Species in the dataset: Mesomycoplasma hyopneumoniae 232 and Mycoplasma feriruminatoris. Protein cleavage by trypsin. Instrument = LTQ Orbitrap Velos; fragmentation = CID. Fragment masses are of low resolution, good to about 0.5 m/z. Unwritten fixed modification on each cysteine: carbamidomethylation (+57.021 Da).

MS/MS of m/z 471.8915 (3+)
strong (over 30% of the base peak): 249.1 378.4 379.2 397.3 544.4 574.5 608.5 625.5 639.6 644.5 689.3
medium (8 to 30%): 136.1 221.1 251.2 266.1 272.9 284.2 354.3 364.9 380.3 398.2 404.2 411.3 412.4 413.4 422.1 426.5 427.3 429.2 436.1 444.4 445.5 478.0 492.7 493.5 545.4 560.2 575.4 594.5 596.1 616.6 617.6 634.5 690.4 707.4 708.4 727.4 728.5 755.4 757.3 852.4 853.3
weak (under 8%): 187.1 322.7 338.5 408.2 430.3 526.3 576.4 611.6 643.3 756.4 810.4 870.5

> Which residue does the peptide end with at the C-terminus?
It is lysine (K).

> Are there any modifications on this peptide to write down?
No reportable modification.

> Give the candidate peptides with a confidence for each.
EHYYNYFIHK [near certain]

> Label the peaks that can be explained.
136.1 [immonium Y] | 249.1 [b(2)-H2O] | 272.9 [y(4) 2+] | 284.2 [y(2)] | 354.3 [y(5) 2+ or b(5) 2+] | 397.3 [y(3)] | 398.2 [y(3) isotope] | 411.3 [y(6) 2+] | 429.2 [y(9) 3+] | 492.7 [y(7) 2+] | 526.3 [y(4)-H2O] | 544.4 [y(4)] | 545.4 [y(4) isotope] | 574.5 [y(8) 2+] | 625.5 [b(9)-H2O 2+] | 634.5 [b(9) 2+] | 707.4 [y(5) or b(5)] | 870.5 [b(6)]